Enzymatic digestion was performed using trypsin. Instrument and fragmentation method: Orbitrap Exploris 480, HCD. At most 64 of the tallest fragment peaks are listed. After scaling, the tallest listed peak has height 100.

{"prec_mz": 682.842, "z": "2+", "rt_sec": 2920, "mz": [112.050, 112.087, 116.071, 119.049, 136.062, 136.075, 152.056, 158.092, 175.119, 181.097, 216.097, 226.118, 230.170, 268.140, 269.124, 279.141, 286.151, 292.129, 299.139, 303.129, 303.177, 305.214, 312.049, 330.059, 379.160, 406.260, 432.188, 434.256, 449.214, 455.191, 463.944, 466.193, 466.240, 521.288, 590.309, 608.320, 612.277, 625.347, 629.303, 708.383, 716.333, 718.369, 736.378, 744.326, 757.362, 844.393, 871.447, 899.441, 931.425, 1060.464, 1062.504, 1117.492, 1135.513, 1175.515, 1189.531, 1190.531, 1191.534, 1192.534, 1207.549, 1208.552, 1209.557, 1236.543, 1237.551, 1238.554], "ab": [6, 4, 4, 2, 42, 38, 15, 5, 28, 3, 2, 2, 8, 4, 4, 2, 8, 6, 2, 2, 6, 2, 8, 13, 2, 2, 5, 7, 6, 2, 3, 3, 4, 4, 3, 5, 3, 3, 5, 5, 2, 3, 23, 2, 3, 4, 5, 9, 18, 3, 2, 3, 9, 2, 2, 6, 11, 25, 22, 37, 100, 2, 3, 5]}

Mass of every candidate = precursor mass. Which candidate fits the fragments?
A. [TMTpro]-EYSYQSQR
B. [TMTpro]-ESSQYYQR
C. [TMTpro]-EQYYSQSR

B, i.e. [TMTpro]-ESSQYYQR.

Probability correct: 99%
Assignments:
m/z 175.119: y1
m/z 303.177: y2
m/z 466.240: y3
m/z 629.303: y4
m/z 757.362: y5
m/z 844.393: y6
m/z 931.425: y7
m/z 434.256: b1
m/z 521.288: b2
m/z 608.320: b3
m/z 736.378: b4
m/z 899.441: b5
m/z 1062.504: b6
m/z 158.092: y1-NH3
m/z 286.151: y2-NH3
m/z 449.214: y3-NH3
m/z 612.277: y4-NH3
m/z 590.309: b3-H2O
m/z 718.369: b4-H2O
m/z 406.260: a1
m/z 708.383: a4
m/z 871.447: a5
m/z 303.129: internal SSQ
m/z 379.160: internal SQY
m/z 455.191: internal QYY
m/z 466.193: internal SSQY
m/z 112.087: imm R-NH3
m/z 136.075: imm Y
m/z 305.214: intact tag